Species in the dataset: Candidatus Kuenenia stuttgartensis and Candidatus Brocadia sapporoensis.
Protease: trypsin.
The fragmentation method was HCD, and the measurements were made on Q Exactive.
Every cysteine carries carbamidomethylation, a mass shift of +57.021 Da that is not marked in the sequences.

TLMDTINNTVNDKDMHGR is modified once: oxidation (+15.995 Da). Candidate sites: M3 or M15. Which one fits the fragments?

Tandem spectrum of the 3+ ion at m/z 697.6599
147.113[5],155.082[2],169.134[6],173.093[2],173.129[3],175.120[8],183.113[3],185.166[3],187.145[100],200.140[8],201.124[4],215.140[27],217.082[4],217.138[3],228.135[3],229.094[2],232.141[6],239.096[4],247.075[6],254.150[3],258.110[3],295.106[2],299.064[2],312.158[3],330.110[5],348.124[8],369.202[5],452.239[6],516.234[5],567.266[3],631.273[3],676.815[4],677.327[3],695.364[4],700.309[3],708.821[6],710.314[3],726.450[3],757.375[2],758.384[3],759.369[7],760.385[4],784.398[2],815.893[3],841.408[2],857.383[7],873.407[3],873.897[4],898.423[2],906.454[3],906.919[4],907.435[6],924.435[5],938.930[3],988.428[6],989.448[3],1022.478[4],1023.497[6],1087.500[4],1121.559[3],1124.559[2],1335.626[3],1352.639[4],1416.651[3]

The peptide is TLMDTINNTVNDKDM[+15.9949]HGR; the site is M15. Take y12^2 at 708.821, y6 at 759.369 and y8 at 988.428: this evidence fits M15 and not M3.

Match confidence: almost certain
Assignments: 175.120 = y1, 232.141 = y2, 369.202 = y3, 516.234 = y4, 631.273 = y5, 759.369 = y6, 988.428 = y8, 1087.500 = y9, 1416.651 = y12, 708.821 = y12^2, 815.893 = y14^2, 873.407 = y15^2, 938.930 = y16^2, 215.140 = b2, 452.239 = y4-64, 567.266 = y5-64, 695.364 = y6-64, 924.435 = y8-64, 1023.497 = y9-64, 1352.639 = y12-64, 700.309 = y12-17^2, 841.408 = y15-64^2, 906.919 = y16-64^2, 187.145 = a2, 173.129 = TV-28 internal, 183.113 = TV-18 internal, 200.140 = IN-28 internal, 201.124 = TV internal, 217.082 = DT internal, 228.135 = IN internal, 229.094 = NN internal, 247.075 = MD internal, 348.124 = MDT internal